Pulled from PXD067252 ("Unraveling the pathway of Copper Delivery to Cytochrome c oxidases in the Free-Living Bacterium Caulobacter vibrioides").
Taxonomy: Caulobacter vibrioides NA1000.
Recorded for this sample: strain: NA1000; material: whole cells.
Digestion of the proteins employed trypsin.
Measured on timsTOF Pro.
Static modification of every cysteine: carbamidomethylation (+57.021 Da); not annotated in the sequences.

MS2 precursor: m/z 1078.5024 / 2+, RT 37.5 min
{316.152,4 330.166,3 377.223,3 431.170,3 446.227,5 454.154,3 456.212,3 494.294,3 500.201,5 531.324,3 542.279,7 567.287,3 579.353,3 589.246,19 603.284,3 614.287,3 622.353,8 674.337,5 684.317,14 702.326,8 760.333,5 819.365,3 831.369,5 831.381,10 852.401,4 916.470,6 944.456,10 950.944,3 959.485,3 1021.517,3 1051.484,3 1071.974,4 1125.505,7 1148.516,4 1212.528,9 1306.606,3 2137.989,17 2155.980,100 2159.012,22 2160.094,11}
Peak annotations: 330.166 is ELS internal, 456.212 is b5-H2O, 494.294 is y4, 589.246 is b6, 622.353 is y6, 674.337 is a7, 684.317 is b7-H2O, 702.326 is b7, 831.369 is b8, 852.401 is y8, 944.456 is b9, 1125.505 is y11, 1212.528 is y12, 2155.980 is parent
Candidate: ASSDLDIELSDGTDDGAYLAK
Probability correct: 90%
Modified residues: none
Bonds covered: 8 of 20
Organism: Caulobacter vibrioides
Measured neutral mass: 2154.990 Da
Residues the ladder does not order: A1-D6, D11-T13, G16-A17, Y18-K21